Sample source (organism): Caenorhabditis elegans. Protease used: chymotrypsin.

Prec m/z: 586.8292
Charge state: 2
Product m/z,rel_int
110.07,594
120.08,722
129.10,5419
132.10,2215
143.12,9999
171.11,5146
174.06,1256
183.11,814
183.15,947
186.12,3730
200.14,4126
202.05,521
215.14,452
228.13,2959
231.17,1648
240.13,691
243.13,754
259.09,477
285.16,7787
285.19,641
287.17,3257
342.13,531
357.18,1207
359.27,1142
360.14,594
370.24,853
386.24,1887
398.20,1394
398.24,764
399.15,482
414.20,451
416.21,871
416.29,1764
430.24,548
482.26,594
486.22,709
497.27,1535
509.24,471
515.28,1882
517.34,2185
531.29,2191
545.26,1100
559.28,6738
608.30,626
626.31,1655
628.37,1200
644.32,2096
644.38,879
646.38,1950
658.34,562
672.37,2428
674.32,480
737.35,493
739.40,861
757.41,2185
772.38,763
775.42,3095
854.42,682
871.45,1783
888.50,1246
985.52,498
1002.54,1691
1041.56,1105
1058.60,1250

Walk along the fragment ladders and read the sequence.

Precursor (2+) at m/z 586.8292: neutral mass 1171.644 Da.

y ions, from the C-terminus, starting at water plus a proton (19.018):
y1 132.10: +113.08 = L/I
y2 231.17: +99.07 = V
y3 359.27: +128.10 = K
y4 416.29: +57.02 = G
y5 517.34: +101.05 = T
y6 646.38: +129.04 = E
y7 775.42: +129.04 = E
y8 888.50: +113.08 = L/I
y9 1002.54: +114.04 = N
Last y -> MH+ (whole peptide): 170.11 = tentatively A + V, or G + L/I, order unknown

The b series goes from the N-terminus, and its starting value is a proton (1.007):
b2 171.11: +170.10 = tentatively A + V, or G + L/I, order unknown
b3 285.16: +114.05 = N
b4 398.24: +113.08 = L/I
b 1041.56: +643.32 = unidentified residues
Last b ion to whole peptide (MH+, less water): 113.08 = L/I

Together the steps give (170.10 Da)NLEETGKVL, with each open stretch written as its mass. Leu and Ile weigh the same, so both are written L.

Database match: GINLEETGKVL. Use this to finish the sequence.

GI weighs 170.106, for the gap of 170.10.
The peptide's calculated mass is 1171.645 Da.

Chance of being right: 99%
Assignments: 132.10 [y1], 143.12 [a2], 171.11 [b2], 186.12 [internal GK], 200.14 [internal IN-CO], 215.14 [internal LE-CO], 228.13 [internal IN], 231.17 [y2], 243.13 [internal LE], 259.09 [internal EE], 285.16 [b3], 285.19 [internal GKV], 287.17 [internal TGK], 342.13 [internal EET-H2O], 357.18 [internal NLE], 359.27 [y3], 360.14 [internal EET], 370.24 [a4], 386.24 [internal TGKV], 398.24 [b4], 416.21 [internal ETGK], 416.29 [y4], 486.22 [internal NLEE], 517.34 [y5], 628.37 [y6-H2O], 646.38 [y6], 757.41 [y7-H2O], 775.42 [y7], 888.50 [y8], 985.52 [y9-NH3], 1002.54 [y9], 1041.56 [b10]